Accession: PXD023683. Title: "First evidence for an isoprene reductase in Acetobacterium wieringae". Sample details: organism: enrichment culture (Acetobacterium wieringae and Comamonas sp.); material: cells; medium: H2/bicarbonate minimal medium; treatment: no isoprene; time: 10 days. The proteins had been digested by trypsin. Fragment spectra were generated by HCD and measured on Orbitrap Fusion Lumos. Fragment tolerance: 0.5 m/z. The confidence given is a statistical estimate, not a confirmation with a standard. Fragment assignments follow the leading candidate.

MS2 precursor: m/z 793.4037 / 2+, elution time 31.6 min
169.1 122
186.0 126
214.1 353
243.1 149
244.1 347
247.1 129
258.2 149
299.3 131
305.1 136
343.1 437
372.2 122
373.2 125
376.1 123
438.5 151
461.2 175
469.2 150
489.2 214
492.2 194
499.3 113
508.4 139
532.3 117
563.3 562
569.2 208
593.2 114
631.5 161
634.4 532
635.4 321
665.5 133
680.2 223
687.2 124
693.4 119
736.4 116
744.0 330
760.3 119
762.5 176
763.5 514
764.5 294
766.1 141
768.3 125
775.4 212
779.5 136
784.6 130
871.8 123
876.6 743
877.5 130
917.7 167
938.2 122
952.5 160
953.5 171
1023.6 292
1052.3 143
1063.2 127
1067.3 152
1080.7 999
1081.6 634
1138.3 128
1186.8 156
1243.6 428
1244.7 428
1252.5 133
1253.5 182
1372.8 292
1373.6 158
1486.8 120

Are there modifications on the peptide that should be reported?
No, none to report.

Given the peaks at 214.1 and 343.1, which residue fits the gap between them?
The peaks are 129.0 apart, matching glutamate (E) with residue mass 129.0.

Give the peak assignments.
1080.7 y9, 876.6 y7, 1081.6 y9 isotope, 563.3 y4 or b5, 634.4 y5, 763.5 y6, 343.1 b3, 1243.6 y10, 214.1 b2, 744.0 y12++, 764.5 y6 isotope, 1023.6 y8 or b9, 1372.8 y11, 489.2 b4-NH3, 952.5 b8, 1373.6 y11 isotope, 784.6 p-H2O++, 877.5 y7 isotope, 687.2 y11++, 1486.8 y12, 693.4 b6-NH3

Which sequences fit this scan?
VNEYGFIEAPYRK
Confidence: 0.99
Competing matches: -

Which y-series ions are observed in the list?
y5, y6, y7, y9, y10, y11 and y12.